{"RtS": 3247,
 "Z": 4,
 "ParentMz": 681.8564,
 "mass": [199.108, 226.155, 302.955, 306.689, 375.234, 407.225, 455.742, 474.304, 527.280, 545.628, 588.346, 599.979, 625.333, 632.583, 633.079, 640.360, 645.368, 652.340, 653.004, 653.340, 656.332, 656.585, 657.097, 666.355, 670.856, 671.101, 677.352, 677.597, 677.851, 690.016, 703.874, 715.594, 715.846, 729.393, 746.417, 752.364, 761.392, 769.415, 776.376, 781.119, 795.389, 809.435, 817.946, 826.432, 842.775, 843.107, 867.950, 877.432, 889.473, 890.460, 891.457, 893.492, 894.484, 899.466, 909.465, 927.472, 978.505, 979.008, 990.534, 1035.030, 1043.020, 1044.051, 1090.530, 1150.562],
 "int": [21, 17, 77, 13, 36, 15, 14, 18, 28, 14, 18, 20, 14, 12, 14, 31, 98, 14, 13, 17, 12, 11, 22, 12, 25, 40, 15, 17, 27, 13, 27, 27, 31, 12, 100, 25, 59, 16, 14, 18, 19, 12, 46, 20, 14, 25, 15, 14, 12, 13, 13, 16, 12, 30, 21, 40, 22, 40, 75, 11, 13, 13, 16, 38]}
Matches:
1) TPKEAIEGTYIDKKC[Carbamidomethyl]PFTGNVSIR, 0.99
Modified residues: carbamidomethylation on C15
Elemental formula: C120H194N32O38S
Error: +0.5 ppm
Intensity explained: 65%
Bonds covered: 17 of 23
Protein: Small ribosomal subunit protein uS17 (RPS11, P62280)
Position in protein: 46-69
Neutral mass: 2723.396 Da
Labelled peaks:
b2 199.108
int(PK) 226.155
y3 375.234
y4 474.304
b5 527.280
y14+++ 545.628
y5 588.346
y15+++ 599.979
b6 640.360
y6 645.368
parent-H2O++++ 677.352
parent-NH3++++ 677.597
parent-NH3++++ 13C 677.851
y12++ 703.874
y7-NH3 729.393
y7 746.417
y13++ 761.392
b7 769.415
y14-NH3++ 809.435
y14++ 817.946
b8 826.432
y22+++ 842.775
y22+++ 13C 843.107
b15++ 867.950
y15-H2O++ 890.460
y8 893.492
y15++ 899.466
b9-H2O 909.465
b9 927.472
y17++ 978.505
y17++ 13C 979.008
y9 990.534
y18++ 1043.020
b10 1090.530
y10 1150.562

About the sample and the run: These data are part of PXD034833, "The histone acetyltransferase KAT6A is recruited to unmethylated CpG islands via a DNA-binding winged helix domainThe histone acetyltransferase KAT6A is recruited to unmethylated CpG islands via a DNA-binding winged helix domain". Organism of origin: Homo sapiens. Conditions of this sample: strain: HEK293; material: cells; extract: FLAG immunoprecipitation. Protein digestion was performed with trypsin. Instrument = Q Exactive HF; fragmentation = HCD.